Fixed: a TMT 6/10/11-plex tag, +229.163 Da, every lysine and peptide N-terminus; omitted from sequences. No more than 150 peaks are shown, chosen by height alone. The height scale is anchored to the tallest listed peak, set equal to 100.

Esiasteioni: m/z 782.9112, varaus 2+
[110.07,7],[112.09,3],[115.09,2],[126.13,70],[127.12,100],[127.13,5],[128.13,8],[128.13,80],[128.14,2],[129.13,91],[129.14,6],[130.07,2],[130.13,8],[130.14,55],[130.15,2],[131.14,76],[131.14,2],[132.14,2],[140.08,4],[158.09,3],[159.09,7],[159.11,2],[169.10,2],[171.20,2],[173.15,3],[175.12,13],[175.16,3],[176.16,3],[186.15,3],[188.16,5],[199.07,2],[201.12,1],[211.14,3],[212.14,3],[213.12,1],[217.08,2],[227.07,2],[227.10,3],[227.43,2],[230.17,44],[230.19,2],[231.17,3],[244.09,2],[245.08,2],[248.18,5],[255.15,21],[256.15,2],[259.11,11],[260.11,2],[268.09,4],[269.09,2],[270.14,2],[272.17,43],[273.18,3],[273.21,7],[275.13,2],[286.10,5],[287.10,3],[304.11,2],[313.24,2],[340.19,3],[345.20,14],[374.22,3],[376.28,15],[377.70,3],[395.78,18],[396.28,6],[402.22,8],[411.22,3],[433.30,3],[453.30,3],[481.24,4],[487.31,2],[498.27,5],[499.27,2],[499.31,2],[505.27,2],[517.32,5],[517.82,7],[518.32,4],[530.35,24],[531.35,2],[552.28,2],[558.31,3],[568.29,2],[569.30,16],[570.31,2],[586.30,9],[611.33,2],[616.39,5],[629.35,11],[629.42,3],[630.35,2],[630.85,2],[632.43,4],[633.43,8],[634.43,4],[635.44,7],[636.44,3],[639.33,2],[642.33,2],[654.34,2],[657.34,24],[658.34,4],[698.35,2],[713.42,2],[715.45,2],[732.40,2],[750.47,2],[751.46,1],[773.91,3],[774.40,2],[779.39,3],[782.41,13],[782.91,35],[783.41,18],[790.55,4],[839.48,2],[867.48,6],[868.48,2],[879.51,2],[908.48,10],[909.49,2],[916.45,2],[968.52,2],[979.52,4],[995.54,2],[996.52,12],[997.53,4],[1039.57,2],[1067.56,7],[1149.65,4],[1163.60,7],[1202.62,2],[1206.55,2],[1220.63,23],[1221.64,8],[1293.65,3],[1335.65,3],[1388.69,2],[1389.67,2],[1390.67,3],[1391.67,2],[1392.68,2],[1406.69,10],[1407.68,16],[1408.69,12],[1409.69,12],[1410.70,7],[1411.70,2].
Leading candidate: DGPSAPLEAPEPR [0.99]
Precursor mass error: -1.1 ppm
Share of listed intensity explained: 72%
Backbone bonds with an ion: 9 of 12
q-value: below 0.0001
Source protein: Mitogen-activated protein kinase 7 (MAPK7, Q13164)
Position in protein: 493-505
Species: Homo sapiens
Measured neutral mass: 1563.808 Da
Order not fixed by the main ion series: P3-S4, P6-L7, P10-E11
Peak annotations:
175.12  y1
272.17  y2
498.27  y4
569.30  y5
698.35  y6
908.48  y8
979.52  y9
1163.60  y11
1220.63  y12
345.20  b1
402.22  b2
586.30  b4
657.34  b5
867.48  b7
996.52  b8
1067.56  b9
1293.65  b11
158.09  y1-NH3
255.15  y2-NH3
481.24  y4-NH3
552.28  y5-NH3
1202.62  y12-H2O
568.29  b4-H2O
639.33  b5-H2O
374.22  a2
558.31  a4
629.35  a5
839.48  a7
968.52  a8
773.91  precursor-H2O^2
774.40  precursor-NH3^2
782.91  precursor^2
169.10  AP internal
211.14  PL internal
227.10  PE internal
340.19  PLE internal
411.22  APLE internal
112.09  imm. R-NH3
230.17  tag ion
126.13  reporter ion
127.12  reporter ion
127.13  reporter ion
128.13  reporter ion
128.13  reporter ion
128.14  reporter ion
129.13  reporter ion
129.14  reporter ion
130.13  reporter ion
130.14  reporter ion
130.15  reporter ion
131.14  reporter ion
131.14  reporter ion
132.14  reporter ion isotope
231.17  tag ion isotope
256.15  y2-NH3 isotope
273.18  y2 isotope
499.27  y4 isotope
570.31  y5 isotope
630.35  a5 isotope
658.34  b5 isotope
783.41  precursor^2 isotope
868.48  b7 isotope
909.49  y8 isotope
997.53  b8 isotope
1221.64  y12 isotope

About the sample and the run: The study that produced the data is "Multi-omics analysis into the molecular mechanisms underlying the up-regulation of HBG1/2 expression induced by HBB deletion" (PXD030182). Species sampled: Homo sapiens. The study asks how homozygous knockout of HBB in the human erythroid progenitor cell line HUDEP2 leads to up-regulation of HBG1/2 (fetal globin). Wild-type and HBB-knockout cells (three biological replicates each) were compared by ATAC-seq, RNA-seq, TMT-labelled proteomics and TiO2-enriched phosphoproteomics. The proteins had been digested by trypsin. The peptide ions were fragmented by HCD; the mass spectrometer was LTQ Orbitrap.